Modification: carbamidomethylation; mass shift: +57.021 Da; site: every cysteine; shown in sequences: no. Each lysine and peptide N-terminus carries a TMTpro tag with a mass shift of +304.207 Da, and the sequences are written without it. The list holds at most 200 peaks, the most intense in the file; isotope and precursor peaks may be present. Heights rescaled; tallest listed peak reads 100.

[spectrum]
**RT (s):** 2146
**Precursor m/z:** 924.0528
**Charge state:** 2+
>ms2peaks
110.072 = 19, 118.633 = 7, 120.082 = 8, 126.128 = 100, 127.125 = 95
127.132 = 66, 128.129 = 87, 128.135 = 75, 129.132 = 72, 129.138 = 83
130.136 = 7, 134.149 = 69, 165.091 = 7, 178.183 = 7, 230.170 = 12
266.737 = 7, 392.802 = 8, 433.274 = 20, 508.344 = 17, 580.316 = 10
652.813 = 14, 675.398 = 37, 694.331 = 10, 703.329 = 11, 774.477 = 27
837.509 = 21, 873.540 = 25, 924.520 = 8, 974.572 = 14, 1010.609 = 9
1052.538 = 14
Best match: QLEVVHTLDGK (almost certain)
Molecular formula: C70[13C]14H141N17[15N]4O24; Monoisotopic mass: 1846.0809 Da; Precursor error: +5.5 ppm; Bond coverage: 6 of 10; Neutral mass: 1846.091 Da; Order not fixed by the main ion series: L2-E3, T7-D9, G10-K11
Ion assignments: tag reporter (126.128), tag reporter (127.125), tag reporter (128.129), tag reporter (129.138), tag reporter (128.135), tag reporter (129.132), tag reporter (134.149), tag reporter (127.132), b3 (675.398), b4 (774.477), b5 (873.540), y5 (837.509), b1 (433.274), imm H (110.072), y2 (508.344), y6 (974.572), b6 (1010.609), tag reporter (130.136)

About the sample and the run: Biological source: Mus musculus. Proteolysis was carried out with trypsin. Data were collected on Orbitrap Fusion Lumos.